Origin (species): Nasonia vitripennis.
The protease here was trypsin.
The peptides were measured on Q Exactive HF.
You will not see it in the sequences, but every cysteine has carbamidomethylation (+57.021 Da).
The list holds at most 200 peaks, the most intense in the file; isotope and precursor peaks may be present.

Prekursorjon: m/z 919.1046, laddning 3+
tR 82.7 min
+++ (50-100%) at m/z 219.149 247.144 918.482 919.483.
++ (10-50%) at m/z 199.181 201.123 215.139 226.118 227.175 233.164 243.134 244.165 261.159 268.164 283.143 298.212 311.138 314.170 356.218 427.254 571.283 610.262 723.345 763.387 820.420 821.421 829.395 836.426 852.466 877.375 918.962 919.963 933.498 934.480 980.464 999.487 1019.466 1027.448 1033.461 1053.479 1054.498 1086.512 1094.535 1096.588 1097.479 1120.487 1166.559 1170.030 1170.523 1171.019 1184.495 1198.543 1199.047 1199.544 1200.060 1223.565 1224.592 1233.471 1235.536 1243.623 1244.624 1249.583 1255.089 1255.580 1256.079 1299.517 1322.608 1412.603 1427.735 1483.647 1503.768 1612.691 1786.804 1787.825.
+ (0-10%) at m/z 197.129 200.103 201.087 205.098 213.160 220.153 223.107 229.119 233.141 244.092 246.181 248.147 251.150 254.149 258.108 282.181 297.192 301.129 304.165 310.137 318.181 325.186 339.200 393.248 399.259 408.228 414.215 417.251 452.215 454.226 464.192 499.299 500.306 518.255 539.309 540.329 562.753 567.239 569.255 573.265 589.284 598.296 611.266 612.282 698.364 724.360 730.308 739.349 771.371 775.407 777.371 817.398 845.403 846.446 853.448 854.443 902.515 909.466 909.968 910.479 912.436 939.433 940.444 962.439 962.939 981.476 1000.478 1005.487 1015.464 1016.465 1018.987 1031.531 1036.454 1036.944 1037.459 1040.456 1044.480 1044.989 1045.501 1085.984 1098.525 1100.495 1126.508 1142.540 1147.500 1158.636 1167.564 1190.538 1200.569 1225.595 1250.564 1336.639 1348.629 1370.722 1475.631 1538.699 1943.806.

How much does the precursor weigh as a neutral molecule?
With 1.00728 as the proton mass, (m/z − 1.00728) × 3 = 2754.292 Da.

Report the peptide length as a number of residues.
The peptide has 23 residues.

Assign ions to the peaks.
y2 at 310.137, y4 at 610.262, y5 at 723.345, y6 at 836.426, y7 at 999.487, y8 at 1086.512, y9 at 1249.583, y16++ at 1036.454, y17++ at 1085.984, y19++ at 1170.030, y20++ at 1198.543, y21++ at 1255.089, b2 at 247.144, b4 at 417.251, b21++ at 1223.565, y13-NH3++ at 877.375, y16-H2O++ at 1027.448, b9-H2O at 852.466, b11-NH3 at 1096.588, a2 at 219.149, internal GPA at 226.118, internal LGP at 268.164, internal FLG at 318.181, internal GPAV at 325.186, internal LGPA at 339.200, internal LHY at 414.215, internal PAVEG at 454.226, internal HYY at 464.192, internal PAVEGD at 569.255, a2 isotope at 220.153, b2 isotope at 248.147, y4 isotope at 611.266, y19++ isotope at 1170.523, y19++ 2nd isotope at 1171.019, y20++ isotope at 1199.047, y20++ 2nd isotope at 1199.544, y21++ isotope at 1255.580, y21++ 2nd isotope at 1256.079

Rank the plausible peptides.
- VFLGPAVEGDKYDDYSYLLHYYQ: very strong